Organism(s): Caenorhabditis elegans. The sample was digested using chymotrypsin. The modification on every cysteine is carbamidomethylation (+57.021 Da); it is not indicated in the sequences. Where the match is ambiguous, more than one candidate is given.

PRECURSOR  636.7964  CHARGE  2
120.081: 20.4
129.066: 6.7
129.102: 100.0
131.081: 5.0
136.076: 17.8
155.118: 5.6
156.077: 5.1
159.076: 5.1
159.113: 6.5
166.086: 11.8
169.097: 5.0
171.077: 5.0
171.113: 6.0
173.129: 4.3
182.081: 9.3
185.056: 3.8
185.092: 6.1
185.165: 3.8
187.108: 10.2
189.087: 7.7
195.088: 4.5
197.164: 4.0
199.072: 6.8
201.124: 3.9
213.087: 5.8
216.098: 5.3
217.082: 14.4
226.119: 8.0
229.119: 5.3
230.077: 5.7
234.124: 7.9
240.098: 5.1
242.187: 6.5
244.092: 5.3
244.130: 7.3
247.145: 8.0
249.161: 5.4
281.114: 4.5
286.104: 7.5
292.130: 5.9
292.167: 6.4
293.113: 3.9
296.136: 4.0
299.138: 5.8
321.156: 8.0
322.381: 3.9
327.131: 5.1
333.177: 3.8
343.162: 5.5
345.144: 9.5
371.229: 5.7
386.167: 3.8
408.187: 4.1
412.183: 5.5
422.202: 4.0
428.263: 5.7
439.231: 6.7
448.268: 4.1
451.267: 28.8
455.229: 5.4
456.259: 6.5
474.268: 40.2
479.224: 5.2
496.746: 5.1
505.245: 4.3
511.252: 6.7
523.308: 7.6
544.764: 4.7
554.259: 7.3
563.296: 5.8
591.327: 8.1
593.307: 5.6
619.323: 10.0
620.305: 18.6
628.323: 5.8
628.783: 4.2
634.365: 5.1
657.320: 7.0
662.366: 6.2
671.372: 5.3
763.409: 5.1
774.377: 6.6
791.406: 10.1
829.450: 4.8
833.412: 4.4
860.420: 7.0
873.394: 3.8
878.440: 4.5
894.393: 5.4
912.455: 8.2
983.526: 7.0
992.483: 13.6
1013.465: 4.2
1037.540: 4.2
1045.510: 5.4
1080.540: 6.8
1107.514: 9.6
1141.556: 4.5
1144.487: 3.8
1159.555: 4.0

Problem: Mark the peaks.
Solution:
120.081 → Imm-F
136.076 → Imm-Y
992.483 → b8
166.086 → y1
791.406 → b6
1107.514 → b9
554.259 → b9++
774.377 → b6-NH3
292.167 → b2
662.366 → b5
563.296 → b4
496.746 → b8++
763.409 → a6
634.365 → a5
878.440 → b7
281.114 → y2
448.268 → b3
1144.487 → y9

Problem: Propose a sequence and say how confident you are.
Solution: KYRDVESNDF (confident)

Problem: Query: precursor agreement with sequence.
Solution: With a calculated m/z of 636.7964, the error comes to 0.0 ppm.

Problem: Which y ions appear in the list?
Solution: y1, y2 and y9.

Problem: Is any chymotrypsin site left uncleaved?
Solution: 1, after Y2.

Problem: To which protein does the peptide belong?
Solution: Protein KRI1 homolog (CELE_F54C9.9, Q20760), residues 533 to 542.